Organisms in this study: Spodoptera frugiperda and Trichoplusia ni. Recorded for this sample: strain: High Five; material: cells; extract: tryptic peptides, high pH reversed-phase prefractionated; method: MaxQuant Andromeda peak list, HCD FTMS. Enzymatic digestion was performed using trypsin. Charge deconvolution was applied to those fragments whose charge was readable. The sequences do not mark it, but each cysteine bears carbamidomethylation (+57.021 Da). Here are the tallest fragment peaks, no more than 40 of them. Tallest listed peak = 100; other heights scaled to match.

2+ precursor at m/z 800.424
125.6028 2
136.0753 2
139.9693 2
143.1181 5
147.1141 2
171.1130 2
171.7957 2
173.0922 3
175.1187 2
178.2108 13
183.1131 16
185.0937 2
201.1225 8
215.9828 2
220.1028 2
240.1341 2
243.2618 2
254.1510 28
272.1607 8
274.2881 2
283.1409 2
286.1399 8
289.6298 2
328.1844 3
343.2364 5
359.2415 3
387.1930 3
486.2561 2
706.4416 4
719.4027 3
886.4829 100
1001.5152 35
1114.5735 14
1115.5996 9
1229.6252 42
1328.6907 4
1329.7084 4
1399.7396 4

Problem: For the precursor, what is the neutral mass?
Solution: Taking the proton mass 1.00728 off the m/z and then multiplying by 2 gives 1598.833 Da.

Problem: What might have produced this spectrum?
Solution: VTAVDIDPAMLDIAR (confident, 99%)

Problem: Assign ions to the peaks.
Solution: 143.1181 internal AV-CO, 171.1130 internal AV, 173.0922 internal TA, 175.1187 y1, 183.1131 b2-H2O, 201.1225 b2, 254.1510 b3-H2O, 272.1607 b3, 286.1399 internal AVD, 328.1844 internal VDI, 359.2415 y3, 486.2561 b5, 886.4829 y8, 1001.5152 y9, 1229.6252 y11, 1328.6907 y12, 1399.7396 y13